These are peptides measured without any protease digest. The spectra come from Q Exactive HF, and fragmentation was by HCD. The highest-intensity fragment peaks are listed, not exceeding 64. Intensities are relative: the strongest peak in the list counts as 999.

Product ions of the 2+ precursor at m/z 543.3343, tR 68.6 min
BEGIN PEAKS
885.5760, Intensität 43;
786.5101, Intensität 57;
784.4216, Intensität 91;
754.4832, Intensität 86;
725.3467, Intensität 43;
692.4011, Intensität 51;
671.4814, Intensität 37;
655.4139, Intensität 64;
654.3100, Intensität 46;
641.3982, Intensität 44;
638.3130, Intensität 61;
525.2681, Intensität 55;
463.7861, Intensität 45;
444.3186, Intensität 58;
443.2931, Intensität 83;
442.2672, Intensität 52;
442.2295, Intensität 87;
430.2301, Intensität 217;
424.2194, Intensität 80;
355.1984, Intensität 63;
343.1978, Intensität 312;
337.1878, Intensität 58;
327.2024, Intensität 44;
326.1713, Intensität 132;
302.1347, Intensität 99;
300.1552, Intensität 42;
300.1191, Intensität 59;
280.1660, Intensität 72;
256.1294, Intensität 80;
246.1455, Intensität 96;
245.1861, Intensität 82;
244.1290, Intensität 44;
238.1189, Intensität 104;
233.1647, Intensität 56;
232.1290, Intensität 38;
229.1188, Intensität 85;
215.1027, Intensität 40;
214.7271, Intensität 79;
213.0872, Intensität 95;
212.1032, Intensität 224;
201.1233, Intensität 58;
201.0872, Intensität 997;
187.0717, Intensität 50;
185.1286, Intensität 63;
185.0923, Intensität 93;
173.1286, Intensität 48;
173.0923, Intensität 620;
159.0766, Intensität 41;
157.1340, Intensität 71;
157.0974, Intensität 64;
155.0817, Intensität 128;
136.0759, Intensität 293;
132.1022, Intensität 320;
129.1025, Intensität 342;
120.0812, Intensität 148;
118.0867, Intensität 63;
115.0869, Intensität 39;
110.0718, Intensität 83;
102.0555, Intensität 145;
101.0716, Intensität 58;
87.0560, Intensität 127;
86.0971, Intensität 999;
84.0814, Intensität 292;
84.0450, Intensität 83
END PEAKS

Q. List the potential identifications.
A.
  AEVDKVKALL (firm, 99%)

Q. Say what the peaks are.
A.
mz,ion
84.05,immonium E-H2O
84.08,immonium K-NH3
86.10,immonium L/I
102.06,immonium E
132.10,y1
157.13,int(AL-CO)
173.09,a2
185.13,int(AL)
201.09,b2
201.12,int(EV-CO)
215.10,int(VD)
229.12,int(EV)
244.13,int(DK)
245.19,y2
300.16,b3
343.20,int(VDK)
442.27,int(VDKV)
443.29,y8^2+
444.32,y4
525.27,b5-H2O
671.48,y6
786.51,y7
885.58,y8

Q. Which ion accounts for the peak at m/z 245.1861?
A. It is y2 at m/z 245.1861: the last 2 residues (LL), charge 1+.